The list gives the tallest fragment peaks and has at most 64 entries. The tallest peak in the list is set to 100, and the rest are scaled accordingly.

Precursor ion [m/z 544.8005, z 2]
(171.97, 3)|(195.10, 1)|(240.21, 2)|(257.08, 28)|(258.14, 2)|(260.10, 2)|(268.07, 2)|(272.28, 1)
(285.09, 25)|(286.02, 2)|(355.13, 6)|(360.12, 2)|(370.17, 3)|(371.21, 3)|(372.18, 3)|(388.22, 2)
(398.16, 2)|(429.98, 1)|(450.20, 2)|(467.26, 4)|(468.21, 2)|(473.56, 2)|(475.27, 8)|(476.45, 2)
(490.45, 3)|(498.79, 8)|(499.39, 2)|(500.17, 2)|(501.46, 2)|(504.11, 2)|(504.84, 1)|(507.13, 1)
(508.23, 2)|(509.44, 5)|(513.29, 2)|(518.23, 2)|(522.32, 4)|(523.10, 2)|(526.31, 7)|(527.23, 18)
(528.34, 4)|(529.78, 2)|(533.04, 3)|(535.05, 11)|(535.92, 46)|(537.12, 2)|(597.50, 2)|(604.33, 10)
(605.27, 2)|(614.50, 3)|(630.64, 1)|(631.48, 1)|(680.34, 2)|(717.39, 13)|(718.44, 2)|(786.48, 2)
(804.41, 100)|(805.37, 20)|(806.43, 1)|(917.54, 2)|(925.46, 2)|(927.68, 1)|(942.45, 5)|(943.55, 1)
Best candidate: [Carbamidomethyl]-NLSLESQIK (75%)
Marked peaks:
171.97 b(1)
257.08 a(2)
268.07 b(2)-NH3
285.09 b(2)
355.13 b(3)-NH3
370.17 y(3)-H2O
372.18 b(3)
467.26 b(4)-H2O
475.27 y(4)
476.45 y(4) isotope
535.92 precursor-H2O²⁺
604.33 y(5)
605.27 y(5) isotope
717.39 y(6)
718.44 y(6) isotope
804.41 y(7)
805.37 y(7) isotope
925.46 b(8)-NH3
942.45 b(8)
943.55 b(8) isotope

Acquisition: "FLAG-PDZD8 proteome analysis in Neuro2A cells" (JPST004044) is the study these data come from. The specimen is from Mus musculus. Sample conditions: strain: Neuro2A; material: cells; extract: FLAG immunoprecipitate. Digestion was done with trypsin. Run on LTQ Orbitrap. Fragment m/z values are accurate only to about 0.5.